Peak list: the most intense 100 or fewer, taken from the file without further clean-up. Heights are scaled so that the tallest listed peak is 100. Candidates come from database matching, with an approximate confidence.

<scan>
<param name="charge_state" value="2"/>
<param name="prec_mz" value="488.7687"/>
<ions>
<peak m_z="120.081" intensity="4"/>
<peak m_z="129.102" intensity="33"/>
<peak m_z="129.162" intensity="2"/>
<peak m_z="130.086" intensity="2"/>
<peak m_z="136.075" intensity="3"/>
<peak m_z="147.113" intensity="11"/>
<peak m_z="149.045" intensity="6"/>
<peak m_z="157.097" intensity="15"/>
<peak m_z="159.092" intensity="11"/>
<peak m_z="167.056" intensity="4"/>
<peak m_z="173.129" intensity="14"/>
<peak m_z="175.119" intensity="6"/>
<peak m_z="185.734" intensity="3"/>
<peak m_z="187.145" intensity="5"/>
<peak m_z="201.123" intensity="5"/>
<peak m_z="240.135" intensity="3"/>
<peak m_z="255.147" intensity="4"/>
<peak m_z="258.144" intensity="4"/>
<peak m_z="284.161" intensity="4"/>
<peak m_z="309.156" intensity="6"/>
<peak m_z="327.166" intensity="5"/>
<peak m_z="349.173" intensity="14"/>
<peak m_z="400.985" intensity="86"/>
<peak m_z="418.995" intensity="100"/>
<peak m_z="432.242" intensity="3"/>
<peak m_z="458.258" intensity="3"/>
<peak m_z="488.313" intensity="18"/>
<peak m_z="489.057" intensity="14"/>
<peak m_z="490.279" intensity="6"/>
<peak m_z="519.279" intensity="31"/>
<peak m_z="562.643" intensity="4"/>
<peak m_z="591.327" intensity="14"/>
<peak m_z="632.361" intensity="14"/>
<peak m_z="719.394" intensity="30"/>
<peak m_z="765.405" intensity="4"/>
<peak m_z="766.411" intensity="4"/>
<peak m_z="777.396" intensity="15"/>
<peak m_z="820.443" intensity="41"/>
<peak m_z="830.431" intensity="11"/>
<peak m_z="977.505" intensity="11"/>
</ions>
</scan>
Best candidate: (+43.01)-LTSLGLSDK
Chance of being right: 85%
Mods: carbamylation on the N-terminus
Elemental formula: C41H73N11O16
Bonds covered: 6 of 8
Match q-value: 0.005
Protein match: Dipeptidyl peptidase 3 (LOC113495042, A0A7E5VMK3)
Position in protein: 205-213
Protein's organism: Trichoplusia ni
Order not fixed by the main ion series: G5-L6, S7-D8
Peak assignments:
a1	129.102
y1-NH3	130.086
y1	147.113
b1	157.097
int SL-CO	173.129
int SL	201.123
b2-H2O	240.135
b2	258.144
b3-H2O	327.166
y3	349.173
b4	458.258
y5	519.279
y6	632.361
y7	719.394
y8	820.443
b8	830.431

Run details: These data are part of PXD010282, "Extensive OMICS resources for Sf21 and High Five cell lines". Species listed for the study: Spodoptera frugiperda and Trichoplusia ni. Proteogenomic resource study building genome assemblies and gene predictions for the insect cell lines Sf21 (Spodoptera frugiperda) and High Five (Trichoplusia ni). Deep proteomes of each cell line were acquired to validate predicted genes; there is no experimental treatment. The sample: strain: High Five; material: cells; extract: tryptic peptides, high pH reversed-phase prefractionated; method: MaxQuant Andromeda peak list, HCD FTMS. Proteolysis: trypsin. These are deconvoluted peaks, so an ion of higher charge, the precursor included, can appear at its 1+ m/z.